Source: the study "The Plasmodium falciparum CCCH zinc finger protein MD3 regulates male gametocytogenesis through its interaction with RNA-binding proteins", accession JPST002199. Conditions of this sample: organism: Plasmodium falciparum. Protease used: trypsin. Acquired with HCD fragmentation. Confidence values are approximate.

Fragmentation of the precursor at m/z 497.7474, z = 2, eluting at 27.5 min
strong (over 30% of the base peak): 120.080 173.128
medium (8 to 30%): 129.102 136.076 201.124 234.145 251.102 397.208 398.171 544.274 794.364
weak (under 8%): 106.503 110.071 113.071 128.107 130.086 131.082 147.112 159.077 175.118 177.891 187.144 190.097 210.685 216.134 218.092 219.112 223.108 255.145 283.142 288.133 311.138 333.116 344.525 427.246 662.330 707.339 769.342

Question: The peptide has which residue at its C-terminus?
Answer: K, lysine.

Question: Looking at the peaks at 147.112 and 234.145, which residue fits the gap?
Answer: Gap 87.033: serine (S), residue mass 87.032.

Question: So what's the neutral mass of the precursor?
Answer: Using (m/z − 1.00728) × 2, the mass is 993.480 Da.

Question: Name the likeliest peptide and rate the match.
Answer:
* SLSYFYSK (prob. 0.99)

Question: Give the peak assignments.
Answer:
immonium F 120.080
y1-H2O 129.102
y1-NH3 130.086
immonium Y 136.076
y1 147.112
a2 173.128
b2 201.124
y2-H2O 216.134
internal-SY-CO 223.108
y2 234.145
internal-SY 251.102
internal-YF-CO 283.142
internal-YF 311.138
y3 397.208
internal-SYF 398.171
y4 544.274
y5 707.339
y6 794.364

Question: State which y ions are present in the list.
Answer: y1, y2, y3, y4, y5 and y6.

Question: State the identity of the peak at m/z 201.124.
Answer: Peak m/z 201.124 -> b2: the first 2 residues (SL), charge 1+.

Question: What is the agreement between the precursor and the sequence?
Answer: theoretical_mz=497.7477; error=-0.5 ppm.